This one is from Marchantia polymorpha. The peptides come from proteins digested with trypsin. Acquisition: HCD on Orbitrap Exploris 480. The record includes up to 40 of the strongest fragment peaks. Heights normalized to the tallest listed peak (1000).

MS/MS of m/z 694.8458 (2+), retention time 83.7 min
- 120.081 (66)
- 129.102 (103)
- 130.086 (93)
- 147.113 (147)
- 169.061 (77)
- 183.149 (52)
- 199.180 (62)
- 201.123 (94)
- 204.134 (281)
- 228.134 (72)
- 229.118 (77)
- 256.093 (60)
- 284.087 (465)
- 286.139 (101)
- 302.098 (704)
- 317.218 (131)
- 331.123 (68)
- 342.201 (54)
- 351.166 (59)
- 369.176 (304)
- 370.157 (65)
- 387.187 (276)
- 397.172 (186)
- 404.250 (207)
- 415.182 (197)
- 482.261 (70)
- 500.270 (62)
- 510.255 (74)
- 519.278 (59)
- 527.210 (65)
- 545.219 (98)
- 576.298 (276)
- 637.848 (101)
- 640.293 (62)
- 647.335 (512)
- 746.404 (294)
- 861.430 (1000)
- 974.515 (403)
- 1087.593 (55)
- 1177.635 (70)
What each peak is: {"y1": 147.113, "y2": 204.134, "y3": 317.218, "y4": 404.250, "y5": 519.278, "y6": 576.298, "y7": 647.335, "y8": 746.404, "y9": 861.430, "y10": 974.515, "y11": 1087.593, "b3": 302.098, "b4": 415.182, "y1-18": 129.102, "y1-17": 130.086, "b2-18": 169.061, "b3-18": 284.087, "b4-18": 397.172, "b5-18": 510.255, "a4": 387.187, "int(SI)": 201.123, "int(VAG)": 228.134, "int(DL)": 229.118, "int(GDL)": 286.139, "int(AGDS)": 331.123, "int(DLI)": 342.201}
Matches: {"EGDLIDVAGDSIGK": "very high, 99%"}
Formula: C58H97N15O24
Monoisotopic mass: 1387.6831 Da
Precursor mass error: -4.3 ppm
Matched intensity: 83%
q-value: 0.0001
Observed mass: 1387.677 Da
Residues the ladder does not order: E1-D3